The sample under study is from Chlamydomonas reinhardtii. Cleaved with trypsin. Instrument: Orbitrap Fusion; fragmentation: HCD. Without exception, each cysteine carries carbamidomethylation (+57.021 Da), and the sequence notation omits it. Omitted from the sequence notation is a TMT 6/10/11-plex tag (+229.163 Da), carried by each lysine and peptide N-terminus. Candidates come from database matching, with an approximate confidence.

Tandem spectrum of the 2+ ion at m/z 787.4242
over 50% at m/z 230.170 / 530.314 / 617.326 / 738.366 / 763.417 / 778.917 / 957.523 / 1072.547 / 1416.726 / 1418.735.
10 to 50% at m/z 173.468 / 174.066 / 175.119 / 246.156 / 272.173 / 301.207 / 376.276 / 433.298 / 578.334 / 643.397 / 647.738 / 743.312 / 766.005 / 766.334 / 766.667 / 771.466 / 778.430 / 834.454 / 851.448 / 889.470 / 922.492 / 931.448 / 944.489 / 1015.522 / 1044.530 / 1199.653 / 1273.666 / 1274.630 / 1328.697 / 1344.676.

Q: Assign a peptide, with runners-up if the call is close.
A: ATQLQADLEEAR
Confidence in the match: secure
Runners-up: none

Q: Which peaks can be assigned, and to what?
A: {"175.119": "y1", "230.170": "cleaved tag", "246.156": "y2", "301.207": "b1", "530.314": "b3", "617.326": "y5", "643.397": "b4", "778.917": "p-NH3^2", "931.448": "y8", "957.523": "b7", "1044.530": "y9", "1199.653": "b9", "1328.697": "b10"}

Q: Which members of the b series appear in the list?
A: b1, b3, b4, b7, b9 and b10.

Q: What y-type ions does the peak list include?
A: y1, y2, y5, y8 and y9.

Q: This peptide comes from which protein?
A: C2 domain-containing protein (CHLRE_06g254850v5, A0A2K3DM86), residues 991 to 1002.